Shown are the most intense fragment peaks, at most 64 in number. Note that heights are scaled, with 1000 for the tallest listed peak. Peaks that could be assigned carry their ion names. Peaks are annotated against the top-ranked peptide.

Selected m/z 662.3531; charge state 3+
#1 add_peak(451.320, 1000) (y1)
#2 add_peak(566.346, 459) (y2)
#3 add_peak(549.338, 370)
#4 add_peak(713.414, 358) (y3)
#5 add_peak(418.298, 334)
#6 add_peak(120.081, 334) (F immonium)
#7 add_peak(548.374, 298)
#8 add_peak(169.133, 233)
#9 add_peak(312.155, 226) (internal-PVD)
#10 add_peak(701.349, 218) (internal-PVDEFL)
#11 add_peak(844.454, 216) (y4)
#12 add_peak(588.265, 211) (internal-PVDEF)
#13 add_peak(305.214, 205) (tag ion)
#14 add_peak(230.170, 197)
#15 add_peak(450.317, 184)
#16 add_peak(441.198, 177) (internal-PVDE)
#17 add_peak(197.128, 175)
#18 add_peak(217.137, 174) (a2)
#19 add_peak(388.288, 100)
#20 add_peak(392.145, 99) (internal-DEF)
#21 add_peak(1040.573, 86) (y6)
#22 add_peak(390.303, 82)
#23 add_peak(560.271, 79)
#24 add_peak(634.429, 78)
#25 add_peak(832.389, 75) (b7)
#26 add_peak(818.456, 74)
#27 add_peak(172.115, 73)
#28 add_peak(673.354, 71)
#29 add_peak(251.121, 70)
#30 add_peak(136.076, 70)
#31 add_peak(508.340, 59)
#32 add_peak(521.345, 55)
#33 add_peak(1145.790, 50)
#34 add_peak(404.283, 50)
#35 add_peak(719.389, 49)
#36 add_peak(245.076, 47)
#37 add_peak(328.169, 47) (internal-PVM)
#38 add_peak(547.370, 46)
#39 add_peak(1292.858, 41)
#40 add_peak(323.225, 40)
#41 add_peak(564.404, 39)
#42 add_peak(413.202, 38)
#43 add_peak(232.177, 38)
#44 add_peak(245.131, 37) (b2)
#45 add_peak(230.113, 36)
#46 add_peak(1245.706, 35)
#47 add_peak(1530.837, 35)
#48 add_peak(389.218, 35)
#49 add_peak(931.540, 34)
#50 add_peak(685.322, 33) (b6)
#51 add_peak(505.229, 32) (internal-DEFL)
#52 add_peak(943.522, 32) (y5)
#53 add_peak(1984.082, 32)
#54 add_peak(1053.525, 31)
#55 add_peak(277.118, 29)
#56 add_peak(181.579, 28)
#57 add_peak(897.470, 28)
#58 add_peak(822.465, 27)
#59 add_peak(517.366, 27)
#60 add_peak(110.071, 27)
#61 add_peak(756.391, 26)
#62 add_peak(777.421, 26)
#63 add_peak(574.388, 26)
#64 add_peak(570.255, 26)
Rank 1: MLPVDEFLPVMFDK(tmtpro)
Reliability: confident, 99%
Close rivals: -
Mods: a TMTpro tag on K14 | Elemental formula: C87[13C]7H146N16[15N]2O24S2 | Monoisotopic mass: 1984.0374 Da | Precursor mass error: +0.0 ppm | Matched intensity: 53% | Cleavages seen: 9 of 13 | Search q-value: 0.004 | Protein: Procollagen galactosyltransferase 1 (Colgalt1, Q8K297) | Location: 513-526 | Protein's organism: Mus musculus | Precursor neutral mass: 1984.037 Da | Order not fixed by the main ion series: M1-L2, P3-E6

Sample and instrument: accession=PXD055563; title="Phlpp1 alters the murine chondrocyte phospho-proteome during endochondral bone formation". Sample organism: Mus musculus. Recorded for this sample: material: chondrocytes; extract: total protein (unenriched); fraction: 08. Enzyme: trypsin. The experiment used Orbitrap Fusion Lumos as its mass spectrometer.